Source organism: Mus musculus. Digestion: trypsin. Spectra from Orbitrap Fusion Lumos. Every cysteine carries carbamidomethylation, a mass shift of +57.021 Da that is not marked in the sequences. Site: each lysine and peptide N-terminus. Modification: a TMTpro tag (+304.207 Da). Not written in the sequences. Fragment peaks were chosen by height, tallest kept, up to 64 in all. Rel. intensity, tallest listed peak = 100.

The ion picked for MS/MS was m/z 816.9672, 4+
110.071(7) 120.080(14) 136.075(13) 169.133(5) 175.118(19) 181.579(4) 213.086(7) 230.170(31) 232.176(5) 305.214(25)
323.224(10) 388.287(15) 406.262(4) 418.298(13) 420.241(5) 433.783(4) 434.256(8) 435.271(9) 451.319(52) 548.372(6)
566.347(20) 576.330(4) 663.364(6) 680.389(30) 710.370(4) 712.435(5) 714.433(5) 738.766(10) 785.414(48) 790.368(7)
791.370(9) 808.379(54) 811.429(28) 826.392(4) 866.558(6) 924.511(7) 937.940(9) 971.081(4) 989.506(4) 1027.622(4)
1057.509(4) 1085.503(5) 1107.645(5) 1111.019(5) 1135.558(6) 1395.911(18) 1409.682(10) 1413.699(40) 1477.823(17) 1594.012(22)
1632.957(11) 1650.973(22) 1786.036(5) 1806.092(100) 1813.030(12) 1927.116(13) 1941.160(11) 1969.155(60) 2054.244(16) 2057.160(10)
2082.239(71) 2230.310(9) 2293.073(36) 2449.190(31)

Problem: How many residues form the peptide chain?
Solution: Length: 17 residues.

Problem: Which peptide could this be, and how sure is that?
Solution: EKPKPTPDYLMQLMNDK
Estimated probability: 0.99

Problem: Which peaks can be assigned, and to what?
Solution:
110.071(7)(?) 120.080(14)(?) 136.075(13)(imm(Y)) 169.133(5)(?) 175.118(19)(?) 181.579(4)(?) 213.086(7)(int(PD)) 230.170(31)(?) 232.176(5)(?) 305.214(25)(intact tag)
323.224(10)(?) 388.287(15)(?) 406.262(4)(a1) 418.298(13)(?) 420.241(5)(?) 433.783(4)(b2^2+) 434.256(8)(b1) 435.271(9)(?) 451.319(52)(y1) 548.372(6)(?)
566.347(20)(y2) 576.330(4)(?) 663.364(6)(y3-17) 680.389(30)(y3) 710.370(4)(?) 712.435(5)(?) 714.433(5)(?) 738.766(10)(?) 785.414(48)(?) 790.368(7)(?)
791.370(9)(?) 808.379(54)(?) 811.429(28)(y4) 826.392(4)(?) 866.558(6)(b2) 924.511(7)(y5) 937.940(9)(?) 971.081(4)(?) 989.506(4)(?) 1027.622(4)(?)
1057.509(4)(?) 1085.503(5)(?) 1107.645(5)(?) 1111.019(5)(?) 1135.558(6)(?) 1395.911(18)(b4) 1409.682(10)(?) 1413.699(40)(?) 1477.823(17)(?) 1594.012(22)(b6)
1632.957(11)(?) 1650.973(22)(?) 1786.036(5)(?) 1806.092(100)(b8) 1813.030(12)(?) 1927.116(13)(?) 1941.160(11)(a9) 1969.155(60)(b9) 2054.244(16)(a10) 2057.160(10)(?)
2082.239(71)(b10) 2230.310(9)(?) 2293.073(36)(?) 2449.190(31)(?)

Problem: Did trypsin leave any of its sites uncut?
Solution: Zero.